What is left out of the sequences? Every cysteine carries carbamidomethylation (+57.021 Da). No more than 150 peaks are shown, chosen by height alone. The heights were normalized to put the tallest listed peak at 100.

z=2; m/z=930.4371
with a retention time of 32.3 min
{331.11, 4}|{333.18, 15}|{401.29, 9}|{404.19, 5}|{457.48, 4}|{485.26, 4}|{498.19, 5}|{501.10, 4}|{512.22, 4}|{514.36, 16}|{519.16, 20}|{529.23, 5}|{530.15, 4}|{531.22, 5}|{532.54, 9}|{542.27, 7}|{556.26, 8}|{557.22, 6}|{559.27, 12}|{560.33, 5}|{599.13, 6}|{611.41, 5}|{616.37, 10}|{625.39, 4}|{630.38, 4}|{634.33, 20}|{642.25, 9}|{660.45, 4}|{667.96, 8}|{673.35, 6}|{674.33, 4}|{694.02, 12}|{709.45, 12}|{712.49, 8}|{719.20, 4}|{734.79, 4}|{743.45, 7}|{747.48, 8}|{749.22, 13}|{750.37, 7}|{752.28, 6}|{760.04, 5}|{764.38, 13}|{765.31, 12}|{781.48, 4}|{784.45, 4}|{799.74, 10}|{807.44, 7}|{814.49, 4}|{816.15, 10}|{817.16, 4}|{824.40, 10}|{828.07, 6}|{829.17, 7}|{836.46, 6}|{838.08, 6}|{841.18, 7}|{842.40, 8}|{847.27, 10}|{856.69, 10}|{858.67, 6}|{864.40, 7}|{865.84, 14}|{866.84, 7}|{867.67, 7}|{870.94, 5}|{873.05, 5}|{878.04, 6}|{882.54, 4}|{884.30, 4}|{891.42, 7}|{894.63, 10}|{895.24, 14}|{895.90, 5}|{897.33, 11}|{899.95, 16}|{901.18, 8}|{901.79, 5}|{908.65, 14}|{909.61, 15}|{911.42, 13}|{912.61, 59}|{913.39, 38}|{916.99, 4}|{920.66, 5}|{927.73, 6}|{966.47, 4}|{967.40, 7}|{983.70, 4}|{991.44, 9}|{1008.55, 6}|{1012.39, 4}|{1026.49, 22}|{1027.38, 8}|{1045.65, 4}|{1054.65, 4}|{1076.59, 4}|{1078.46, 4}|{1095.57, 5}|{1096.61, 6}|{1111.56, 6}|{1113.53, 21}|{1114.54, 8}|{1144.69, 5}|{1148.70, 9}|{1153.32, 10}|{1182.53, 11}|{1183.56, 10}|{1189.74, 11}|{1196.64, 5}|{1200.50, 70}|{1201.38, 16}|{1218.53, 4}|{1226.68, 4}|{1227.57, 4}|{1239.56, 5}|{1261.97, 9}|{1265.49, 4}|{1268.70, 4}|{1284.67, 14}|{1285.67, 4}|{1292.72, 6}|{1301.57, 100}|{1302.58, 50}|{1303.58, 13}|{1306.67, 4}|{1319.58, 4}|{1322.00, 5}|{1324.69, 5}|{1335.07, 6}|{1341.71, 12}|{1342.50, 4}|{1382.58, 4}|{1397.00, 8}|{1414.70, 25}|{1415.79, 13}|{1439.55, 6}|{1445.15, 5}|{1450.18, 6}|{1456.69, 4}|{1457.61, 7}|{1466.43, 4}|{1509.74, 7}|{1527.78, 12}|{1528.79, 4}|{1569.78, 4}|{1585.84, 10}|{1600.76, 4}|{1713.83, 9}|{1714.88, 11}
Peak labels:
333.18  b3
404.19  y3
519.16  y4
542.27  b5-NH3
559.27  b5
560.33  b5 iso1
616.37  y5-H2O
634.33  y5
642.25  y11-H2O^2+ or b6-H2O
660.45  b6
747.48  b7
749.22  y6
750.37  y6 iso1
764.38  y13^2+
912.61  y7
1026.49  y8
1027.38  y8 iso1
1095.57  y9-H2O
1111.56  b10
1113.53  y9
1114.54  y9 iso1
1182.53  y10-H2O
1183.56  y10-H2O iso1
1200.50  y10
1201.38  y10 iso1
1226.68  b11
1227.57  b11 iso1
1301.57  y11
1302.58  y11 iso1
1324.69  b12-NH3
1341.71  b12
1414.70  y12
1415.79  y12 iso1
1439.55  b13-NH3
1456.69  b13
1509.74  y13-H2O
1527.78  y13
1528.79  y13 iso1
1585.84  b14
1713.83  b15
1714.88  b15 iso1
First choice: FGQLLTSSNYDDDEKK [0.99]
Modified residues: none
Molecular formula: C80H122N20O31
Precursor mass error: +0.6 ppm
Bond coverage: 13 of 15
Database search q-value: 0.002
Precursor neutral mass: 1858.860 Da
Termini: one end was not made by the enzyme
Residues whose order the peaks leave open: F1-Q3

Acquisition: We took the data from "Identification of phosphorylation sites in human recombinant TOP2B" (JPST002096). organism=Homo sapiens. Conditions of this sample: strain: HEK293 (protein source); material: recombinant deubiquitinated TOP2B protein, gel band; method: nano C18 LC-MS/MS, LTQ-Orbitrap Velos Pro, CID top-10. Cleaved with trypsin. Ions fragmented via CID. Low-resolution MS/MS; allow 0.5 m/z on fragment masses.